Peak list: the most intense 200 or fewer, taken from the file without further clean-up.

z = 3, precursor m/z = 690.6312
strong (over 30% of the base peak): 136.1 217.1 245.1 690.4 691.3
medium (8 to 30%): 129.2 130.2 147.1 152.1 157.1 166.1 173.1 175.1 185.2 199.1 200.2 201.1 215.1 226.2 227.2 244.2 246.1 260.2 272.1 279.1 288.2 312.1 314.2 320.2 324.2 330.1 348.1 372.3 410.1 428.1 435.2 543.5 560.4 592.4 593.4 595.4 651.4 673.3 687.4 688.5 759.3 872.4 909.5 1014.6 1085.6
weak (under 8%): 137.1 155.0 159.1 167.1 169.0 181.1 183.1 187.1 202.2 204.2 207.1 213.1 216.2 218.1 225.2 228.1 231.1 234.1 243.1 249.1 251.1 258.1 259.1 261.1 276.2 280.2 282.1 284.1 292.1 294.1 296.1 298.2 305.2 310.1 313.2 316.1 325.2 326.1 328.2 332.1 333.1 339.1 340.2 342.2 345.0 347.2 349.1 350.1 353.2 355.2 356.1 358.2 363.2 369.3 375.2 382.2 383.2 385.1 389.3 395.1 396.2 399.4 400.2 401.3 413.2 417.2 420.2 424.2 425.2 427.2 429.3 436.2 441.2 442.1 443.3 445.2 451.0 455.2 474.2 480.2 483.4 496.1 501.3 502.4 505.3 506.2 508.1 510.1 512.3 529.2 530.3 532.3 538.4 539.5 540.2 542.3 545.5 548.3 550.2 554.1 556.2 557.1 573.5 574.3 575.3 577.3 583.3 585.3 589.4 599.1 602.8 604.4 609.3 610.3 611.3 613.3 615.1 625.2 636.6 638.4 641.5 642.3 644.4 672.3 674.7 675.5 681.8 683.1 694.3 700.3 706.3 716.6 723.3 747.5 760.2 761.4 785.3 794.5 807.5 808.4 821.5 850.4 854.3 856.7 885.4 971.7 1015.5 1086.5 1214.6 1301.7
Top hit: DELAELSEAES[+79.9663]EGEEKPK, strong
Mods: phosphorylation on S11 | Intensity explained: 15% | Cleavages seen: 8 of 17 | Species: Mus musculus | Observed mass: 2068.872 Da
Annotation: 129.2 (y1-H2O); 147.1 (y1); 217.1 (a2); 226.2 (y2-H2O); 227.2 (y2-NH3 or b2-H2O); 244.2 (y2); 245.1 (b2); 330.1 (a3); 358.2 (b3); 372.3 (y3); 501.3 (y4); 543.5 (y10-H3PO4^2); 592.4 (y10^2); 651.4 (y12-H3PO4^2); 687.4 (y6); 885.4 (y8-H3PO4); 1014.6 (y9-H3PO4); 1015.5 (y9-H3PO4+i); 1085.6 (y10-H3PO4); 1086.5 (y10-H3PO4+i)

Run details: The sample is from Mus musculus. The instrument used was Orbitrap Fusion Lumos. Fragment m/z values are accurate only to about 0.5.